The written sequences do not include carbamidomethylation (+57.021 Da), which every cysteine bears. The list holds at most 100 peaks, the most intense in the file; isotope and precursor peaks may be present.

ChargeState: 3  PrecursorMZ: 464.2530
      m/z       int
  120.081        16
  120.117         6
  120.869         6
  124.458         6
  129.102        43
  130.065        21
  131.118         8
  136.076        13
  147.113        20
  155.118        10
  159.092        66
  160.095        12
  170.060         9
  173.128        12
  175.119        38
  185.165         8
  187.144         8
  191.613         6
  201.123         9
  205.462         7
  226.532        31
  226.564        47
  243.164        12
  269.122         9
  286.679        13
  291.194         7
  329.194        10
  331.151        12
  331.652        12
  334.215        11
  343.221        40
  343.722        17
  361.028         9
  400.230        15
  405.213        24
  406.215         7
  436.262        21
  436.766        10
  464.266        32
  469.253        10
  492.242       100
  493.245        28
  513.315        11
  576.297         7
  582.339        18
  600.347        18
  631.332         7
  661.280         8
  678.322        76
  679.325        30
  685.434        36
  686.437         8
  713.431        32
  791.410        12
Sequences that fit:
1. RKDLSLWSTER - 0.99
Chemical formula: C60H99N19O19
Calculated mass: 1389.7365 Da
Precursor error: +0.5 ppm
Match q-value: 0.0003
Measured neutral mass: 1389.737 Da
Fragment ions: y1 = 175.119; y3 = 405.213; y4 = 492.242; y5 = 678.322; y6 = 791.410; b3 = 400.230; b4 = 513.315; b5 = 600.347; b6 = 713.431; y5-NH3^2+ = 331.151; b3-H2O^2+ = 191.613; b5-H2O = 582.339; a6 = 685.434; LS-CO internal = 173.128; LS internal = 201.123; imm(W) = 159.092; imm(W) M+1 = 160.095; y3 M+1 = 406.215; y4 M+1 = 493.245; y5 M+1 = 679.325; a6 M+1 = 686.437

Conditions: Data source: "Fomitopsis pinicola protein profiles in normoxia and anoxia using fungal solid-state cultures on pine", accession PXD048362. Sample origin: Fomitopsis pinicola. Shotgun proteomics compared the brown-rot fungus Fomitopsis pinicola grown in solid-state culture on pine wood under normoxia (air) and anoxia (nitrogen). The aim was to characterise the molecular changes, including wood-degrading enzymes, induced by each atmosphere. Enzymatic digestion was performed using trypsin. Instrument | Orbitrap Exploris 480.